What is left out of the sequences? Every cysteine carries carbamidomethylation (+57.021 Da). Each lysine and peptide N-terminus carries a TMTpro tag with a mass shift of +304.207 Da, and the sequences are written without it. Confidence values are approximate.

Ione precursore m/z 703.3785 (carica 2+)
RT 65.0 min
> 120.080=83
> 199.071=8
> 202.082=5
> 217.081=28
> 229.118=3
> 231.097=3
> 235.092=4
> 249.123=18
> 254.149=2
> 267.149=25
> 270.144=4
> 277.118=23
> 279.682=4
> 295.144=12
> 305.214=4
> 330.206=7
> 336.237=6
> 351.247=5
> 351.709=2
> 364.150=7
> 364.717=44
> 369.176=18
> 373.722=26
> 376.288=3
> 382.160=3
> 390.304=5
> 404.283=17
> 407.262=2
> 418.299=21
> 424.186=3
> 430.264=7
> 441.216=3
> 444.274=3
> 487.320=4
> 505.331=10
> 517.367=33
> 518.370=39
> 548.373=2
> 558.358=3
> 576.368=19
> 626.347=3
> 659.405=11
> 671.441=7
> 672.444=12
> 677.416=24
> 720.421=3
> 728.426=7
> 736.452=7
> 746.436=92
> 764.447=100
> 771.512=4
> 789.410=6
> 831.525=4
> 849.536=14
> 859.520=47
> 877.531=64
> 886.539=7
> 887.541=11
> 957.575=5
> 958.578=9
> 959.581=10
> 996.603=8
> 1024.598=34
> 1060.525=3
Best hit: ISATSIFFES
Posterior probability: 0.99
Modified residues: only the fixed ones
Bonds covered: 8 of 9
Residues the ladder does not order: E9-S10
Labelled peaks: 120.08 immonium F; 217.08 y2-H2O; 235.09 y2; 249.12 int. FE-CO; 267.15 int. FF-CO; 277.12 int. FE; 295.14 int. FF; 305.21 intact tag; 364.15 y3-H2O; 382.16 y3; 390.30 a1; 418.30 b1; 424.19 int. FFE; 487.32 b2-H2O; 505.33 b2; 548.37 a3; 558.36 b3-H2O; 576.37 b3; 659.41 b4-H2O; 677.42 b4; 736.45 a5; 746.44 b5-H2O; 764.45 b5; 849.54 a6; 859.52 b6-H2O; 877.53 b6; 996.60 a7; 1024.60 b7

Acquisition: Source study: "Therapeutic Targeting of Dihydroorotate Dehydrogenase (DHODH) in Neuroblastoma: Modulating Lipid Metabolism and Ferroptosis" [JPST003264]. The analysed material came from Homo sapiens. Experimental condition: strain: SK-N-BE(2)C; material: cells; medium: DMEM with 10% fetal bovine serum; mixed conditions: Regorafenib vs DMSO vehicle, DHODH shRNA knockdown vs LacZ control; fraction: fraction 7. Protease: trypsin. Instrument = Orbitrap Fusion Lumos; fragmentation = HCD.